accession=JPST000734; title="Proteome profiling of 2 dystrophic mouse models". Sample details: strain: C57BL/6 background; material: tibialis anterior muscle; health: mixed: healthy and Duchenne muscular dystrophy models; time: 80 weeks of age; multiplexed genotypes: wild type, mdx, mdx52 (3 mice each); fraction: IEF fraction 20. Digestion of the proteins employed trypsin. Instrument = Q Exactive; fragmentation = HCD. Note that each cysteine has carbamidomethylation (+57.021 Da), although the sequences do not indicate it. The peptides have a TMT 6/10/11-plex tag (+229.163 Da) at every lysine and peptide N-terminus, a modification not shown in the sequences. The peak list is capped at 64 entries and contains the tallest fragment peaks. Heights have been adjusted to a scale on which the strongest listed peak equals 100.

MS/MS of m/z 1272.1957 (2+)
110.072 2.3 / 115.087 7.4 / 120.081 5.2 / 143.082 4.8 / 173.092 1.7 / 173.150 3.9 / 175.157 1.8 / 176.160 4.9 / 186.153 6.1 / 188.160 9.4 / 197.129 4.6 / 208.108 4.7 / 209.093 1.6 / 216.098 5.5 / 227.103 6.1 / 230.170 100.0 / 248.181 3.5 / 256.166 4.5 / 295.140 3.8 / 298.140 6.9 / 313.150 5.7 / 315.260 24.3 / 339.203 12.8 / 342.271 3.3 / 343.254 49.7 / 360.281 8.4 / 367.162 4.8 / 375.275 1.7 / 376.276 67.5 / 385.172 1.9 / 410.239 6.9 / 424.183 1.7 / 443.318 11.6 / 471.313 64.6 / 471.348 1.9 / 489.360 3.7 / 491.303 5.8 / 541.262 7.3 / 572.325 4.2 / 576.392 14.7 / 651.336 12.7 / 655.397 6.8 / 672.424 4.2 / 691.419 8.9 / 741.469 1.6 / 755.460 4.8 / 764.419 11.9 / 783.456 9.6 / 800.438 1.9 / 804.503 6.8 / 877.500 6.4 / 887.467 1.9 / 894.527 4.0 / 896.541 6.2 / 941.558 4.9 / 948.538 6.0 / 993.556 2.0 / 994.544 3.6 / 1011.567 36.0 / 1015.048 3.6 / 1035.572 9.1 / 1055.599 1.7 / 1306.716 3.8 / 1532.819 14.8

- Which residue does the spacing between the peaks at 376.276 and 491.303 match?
  A residue mass of 115.027, that of aspartate (D), matches the observed gap of 115.027.

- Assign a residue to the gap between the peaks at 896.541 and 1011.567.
  The separation is 115.026, consistent with aspartate (D) at residue mass 115.027.

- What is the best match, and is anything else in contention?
  LQPSQLDPEASISAILCDK (confident, 99%)

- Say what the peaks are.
  376.276	y1+
491.303	y2+
651.336	y3+
764.419	y4+
877.500	y5+
948.538	y6+
1035.572	y7+
1306.716	y10+
1532.819	y12+
343.254	b1+
471.313	b2+
655.397	b4+
783.456	b5+
896.541	b6+
1011.567	b7+
993.556	b7-H2O+
994.544	b7-NH3+
315.260	a1+
443.318	a2+
755.460	a5+
209.093	internal PE-H2O
216.098	internal SQ
227.103	internal PE
295.140	internal QPS-H2O
298.140	internal PEA
313.150	internal QPS
385.172	internal PEAS
541.262	internal PSQLD
230.170	whole tag

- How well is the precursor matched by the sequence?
  That is an error of +2.0 ppm, since the calculated m/z is 1272.1932.

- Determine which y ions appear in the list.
  y1, y2, y3, y4, y5, y6, y7, y10 and y12.

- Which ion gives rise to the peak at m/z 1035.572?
  The identity of the m/z 1035.572 peak is y7+: the last 7 residues (SAILCDK), charge 1+.